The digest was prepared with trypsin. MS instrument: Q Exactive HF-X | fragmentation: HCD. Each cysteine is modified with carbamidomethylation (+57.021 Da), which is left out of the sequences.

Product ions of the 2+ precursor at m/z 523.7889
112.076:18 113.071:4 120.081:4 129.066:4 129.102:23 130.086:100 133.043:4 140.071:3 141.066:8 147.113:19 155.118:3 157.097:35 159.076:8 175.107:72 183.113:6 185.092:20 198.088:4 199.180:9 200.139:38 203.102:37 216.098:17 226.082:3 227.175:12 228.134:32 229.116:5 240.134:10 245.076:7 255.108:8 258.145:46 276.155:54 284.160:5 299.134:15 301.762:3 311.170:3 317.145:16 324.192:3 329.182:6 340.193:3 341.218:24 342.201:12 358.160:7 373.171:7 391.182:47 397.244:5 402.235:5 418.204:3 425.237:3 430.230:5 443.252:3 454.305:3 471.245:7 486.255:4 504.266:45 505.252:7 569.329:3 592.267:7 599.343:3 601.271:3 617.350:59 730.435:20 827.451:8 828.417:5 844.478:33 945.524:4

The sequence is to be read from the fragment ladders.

The neutral mass is 1045.563 Da for the 2+ precursor at m/z 523.7889.

y ladder, read from the C-terminal end, beginning with water plus a proton (19.018):
y1 147.113: +128.095 = K
y2 276.155: +129.042 = E
y3 391.182: +115.027 = D
y4 504.266: +113.084 = L/I
y5 617.350: +113.084 = L/I
y6 730.435: +113.085 = L/I
y7 844.478: +114.043 = N
y8 945.524: +101.046 = T
Going from the last y ion to the whole peptide (MH+): 101.05 = T

Reading from the N-terminal end, the b series starts at a proton (1.007):
b2 203.102: +202.095 = a gap that may be A + M, or T + T (this step gives no order)
b3 317.145: +114.043 = N
b4 430.230: +113.085 = L/I

It matches TTNILLDEK, which is 1045.566 Da by calculation. Note that the steps do not separate L from I.

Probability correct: 99%
Peak labels: y1-H2O at 129.10, y1-NH3 at 130.09, y1 at 147.11, a2 at 175.11, b2-H2O at 185.09, int(TN-H2O) at 198.09, int(IL-CO) at 199.18, int(NI-CO) at 200.14, b2 at 203.10, int(TN) at 216.10, int(IL) at 227.18, int(NI) at 228.13, int(LD) at 229.12, int(DE) at 245.08, y2-H2O at 258.15, y2 at 276.16, b3-H2O at 299.13, int(TNI-H2O) at 311.17, b3 at 317.15, int(TNI) at 329.18, int(NIL) at 341.22, int(LLD) at 342.20, int(LDE) at 358.16, y3-H2O at 373.17, y3 at 391.18, a4 at 402.24, b4 at 430.23, int(NILL) at 454.31, int(LLDE) at 471.25, y4-H2O at 486.26, y4 at 504.27, y5-H2O at 599.34, y5 at 617.35, y6 at 730.44, y7-NH3 at 827.45, y7 at 844.48, y8 at 945.52